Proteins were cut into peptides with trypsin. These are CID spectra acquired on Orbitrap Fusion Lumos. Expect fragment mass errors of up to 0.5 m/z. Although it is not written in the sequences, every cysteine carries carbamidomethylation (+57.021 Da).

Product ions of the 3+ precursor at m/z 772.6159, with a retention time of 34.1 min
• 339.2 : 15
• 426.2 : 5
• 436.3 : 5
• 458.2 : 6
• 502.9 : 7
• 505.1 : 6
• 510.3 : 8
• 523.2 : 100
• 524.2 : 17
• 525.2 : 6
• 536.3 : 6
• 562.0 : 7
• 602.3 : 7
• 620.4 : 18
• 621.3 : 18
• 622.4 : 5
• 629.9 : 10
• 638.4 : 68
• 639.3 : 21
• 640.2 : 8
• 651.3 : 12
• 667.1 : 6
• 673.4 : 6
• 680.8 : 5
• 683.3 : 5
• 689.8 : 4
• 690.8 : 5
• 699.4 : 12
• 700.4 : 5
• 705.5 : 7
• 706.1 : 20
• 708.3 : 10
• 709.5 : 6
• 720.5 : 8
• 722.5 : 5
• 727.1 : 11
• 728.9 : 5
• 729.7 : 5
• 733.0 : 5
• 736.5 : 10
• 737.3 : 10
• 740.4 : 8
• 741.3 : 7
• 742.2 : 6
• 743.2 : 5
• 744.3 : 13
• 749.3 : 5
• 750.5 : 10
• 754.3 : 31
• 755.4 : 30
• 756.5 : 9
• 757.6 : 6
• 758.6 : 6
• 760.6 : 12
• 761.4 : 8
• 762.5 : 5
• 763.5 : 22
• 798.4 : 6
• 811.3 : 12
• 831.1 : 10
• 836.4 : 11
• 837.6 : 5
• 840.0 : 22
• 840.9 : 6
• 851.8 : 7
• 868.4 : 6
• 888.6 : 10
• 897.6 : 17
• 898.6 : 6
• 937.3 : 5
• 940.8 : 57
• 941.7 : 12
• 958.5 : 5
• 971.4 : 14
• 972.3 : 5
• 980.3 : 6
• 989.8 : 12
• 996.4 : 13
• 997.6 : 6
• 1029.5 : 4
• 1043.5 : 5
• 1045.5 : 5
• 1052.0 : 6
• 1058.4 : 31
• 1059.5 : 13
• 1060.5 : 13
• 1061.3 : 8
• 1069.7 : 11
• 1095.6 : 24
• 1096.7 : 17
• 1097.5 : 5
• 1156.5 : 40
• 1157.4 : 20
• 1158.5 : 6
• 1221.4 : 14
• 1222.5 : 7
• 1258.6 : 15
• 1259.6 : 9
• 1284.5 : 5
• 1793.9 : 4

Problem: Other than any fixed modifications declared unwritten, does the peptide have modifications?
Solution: The answer is no.

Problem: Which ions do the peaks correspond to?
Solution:
- y2 +CC, 339.2
- y3 +S, 426.2
- y4 +P, 523.2
- y5 +Q, 651.3
- y6 +C, 811.3
- y7 +C, 971.4
- y8 +S, 1058.4
- y9 +Y, 1221.4
- b4, 510.3
- b5 +Q, 638.4
- b7 +PT, 836.4
- b8 +C, 996.4
- b9 +V, 1095.6
- b10 +Y, 1258.6
- b10^2+, 629.9
- b11^2+ +S, 673.4
- b14^2+ +CCQ, 897.6
- b16^2+ +PS, 989.8
- b17^2+ +C, 1069.7
- y4-H2O, 505.1
- b5-H2O, 620.4
- b14-H2O^2+, 888.6
- y4 isotope, 524.2
- b5 isotope, 639.3
- y7 isotope, 972.3
- b8 isotope, 997.6
- y8 isotope, 1059.5
- b9 isotope, 1096.7
- y9 isotope, 1222.5
- b10 isotope, 1259.6

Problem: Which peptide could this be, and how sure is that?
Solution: {"TTCFQPTCVYSCCQPSCC": "near certain"}

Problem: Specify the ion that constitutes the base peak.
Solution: The identity of the m/z 523.2 peak is y4: the last 4 residues (PSCC), charge 1+.